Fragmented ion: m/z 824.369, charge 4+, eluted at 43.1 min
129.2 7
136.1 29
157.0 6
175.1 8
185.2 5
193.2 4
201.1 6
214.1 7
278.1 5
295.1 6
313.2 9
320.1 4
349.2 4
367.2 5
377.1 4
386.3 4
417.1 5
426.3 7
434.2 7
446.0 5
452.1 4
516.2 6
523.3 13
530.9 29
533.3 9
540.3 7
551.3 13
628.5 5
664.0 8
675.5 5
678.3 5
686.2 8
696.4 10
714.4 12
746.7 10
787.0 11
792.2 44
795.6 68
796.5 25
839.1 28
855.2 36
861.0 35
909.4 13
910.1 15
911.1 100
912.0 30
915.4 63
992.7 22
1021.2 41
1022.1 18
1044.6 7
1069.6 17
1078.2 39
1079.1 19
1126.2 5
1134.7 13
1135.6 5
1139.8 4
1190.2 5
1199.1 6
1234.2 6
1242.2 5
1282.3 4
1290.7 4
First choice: SSGYGVYPSQLNGYGSSPPYSQMDREHSSR isolated at M+1
Assignment confidence: medium
Also possible: SSGYGVYPSQLN[+0.9840]GYGSSPPYSQMDREHSSR (very low)
Protein: Epidermal growth factor receptor kinase substrate 8 (Eps8, Q08509)
Location: 9-38
Assigned peaks (best match): {"136.1": "imm(Y)", "175.1": "y1+ or b2+", "214.1": "b3-H2O+", "349.2": "y3+", "367.2": "a4+", "377.1": "b4-H2O+", "386.3": "y6++", "434.2": "b5-H2O+", "452.1": "b5+", "523.3": "a6+", "533.3": "b6-H2O+", "551.3": "b6+", "696.4": "b7-H2O+", "714.4": "b7+", "746.7": "y12++", "795.6": "y13++", "839.1": "y14++", "861.0": "y23+++", "911.1": "y16++", "915.4": "y24+++", "992.7": "y17++", "1021.2": "y18++", "1078.2": "y19++", "1134.7": "y20++", "1242.2": "y22++", "1290.7": "y23++"}

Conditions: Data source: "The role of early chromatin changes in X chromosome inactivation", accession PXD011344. Sample species: Mus musculus. Sample details: strain: TX1072 female embryonic stem cell line or derived clone; material: embryonic stem cell nuclear extract; extract: anti-FLAG immunoprecipitation, on-bead digest. The peptides result from digestion with trypsin. Fragmentation was carried out by HCD, with Orbitrap Fusion as the instrument. Low-resolution MS/MS; allow 0.5 m/z on fragment masses.